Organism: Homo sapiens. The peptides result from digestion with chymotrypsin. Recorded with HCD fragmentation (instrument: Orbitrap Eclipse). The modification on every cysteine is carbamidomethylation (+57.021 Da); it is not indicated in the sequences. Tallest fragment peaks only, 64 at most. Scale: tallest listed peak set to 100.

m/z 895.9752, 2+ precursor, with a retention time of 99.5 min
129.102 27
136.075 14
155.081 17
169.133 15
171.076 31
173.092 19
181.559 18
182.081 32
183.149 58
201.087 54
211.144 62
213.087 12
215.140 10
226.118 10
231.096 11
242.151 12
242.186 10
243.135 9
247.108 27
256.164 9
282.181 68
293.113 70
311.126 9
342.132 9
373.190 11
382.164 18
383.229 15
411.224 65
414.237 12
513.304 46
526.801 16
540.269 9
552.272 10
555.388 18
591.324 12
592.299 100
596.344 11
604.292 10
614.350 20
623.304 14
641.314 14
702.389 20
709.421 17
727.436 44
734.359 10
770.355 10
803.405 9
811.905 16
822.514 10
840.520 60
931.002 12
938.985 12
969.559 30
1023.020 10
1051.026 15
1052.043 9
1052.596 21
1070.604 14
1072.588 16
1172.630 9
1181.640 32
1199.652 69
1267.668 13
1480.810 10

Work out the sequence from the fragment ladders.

Precursor neutral mass is 1789.936 Da (m/z 895.9752, charge state 2+).

The y series goes from the C-terminus, and its starting value is water plus a proton (19.018):
y1 182.081: +163.063 = Y
y2 311.126: +129.045 = E
y3 382.164: +71.038 = A
y5 592.299: +210.135 = a gap that could be L/I + P
Beyond the last y ion, up to the whole peptide (MH+): 1198.64 = a stretch of undetermined residues

Beginning at a proton (1.007), read the b ions from the N-terminus:
b ion 414.237: +413.230 = a stretch of undetermined residues
b ion 513.304: +99.067 = V
b ion 614.350: +101.046 = T
b ion 727.436: +113.086 = L/I
b ion 840.520: +113.084 = L/I
b ion 969.559: +129.039 = E
b ion 1070.604: +101.045 = T
b ion 1199.652: +129.048 = E
b ion 1480.810: +281.158 = a stretch of undetermined residues
Whole peptide (MH+, less water) minus the last b ion: 292.12 = a gap that could be E + Y

From these steps alone: <413.230>VTLLETE<210.135>AEY. Each L may be isoleucine.

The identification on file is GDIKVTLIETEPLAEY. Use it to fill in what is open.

The gap of 413.230 is GDIK, calculated 413.227.
The gap of 210.135 is PL, calculated 210.137.
Peptide mass: 1789.935 Da (calculated).

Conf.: confident
Fragment annotation:
y1 182.081
y2 311.126
y3 382.164
y5 592.299
b4 414.237
b5 513.304
b6 614.350
b7 727.436
b8 840.520
b9 969.559
b10 1070.604
b11 1199.652
b14 1480.810
y2-H2O 293.113
b6-H2O 596.344
b7-H2O 709.421
b8-H2O 822.514
b10-H2O 1052.596
b10-H2O++ 526.801
b11-H2O 1181.640
b11-H2O++ 591.324
int. AE-CO 173.092
int. PL-CO 183.149
int. AE 201.087
int. PL 211.144
int. ET-H2O 213.087
int. TL 215.140
int. ET 231.096
int. IK 242.186
int. IE 243.135
int. PLA 282.181
int. EPLA 411.224
imm. Y 136.075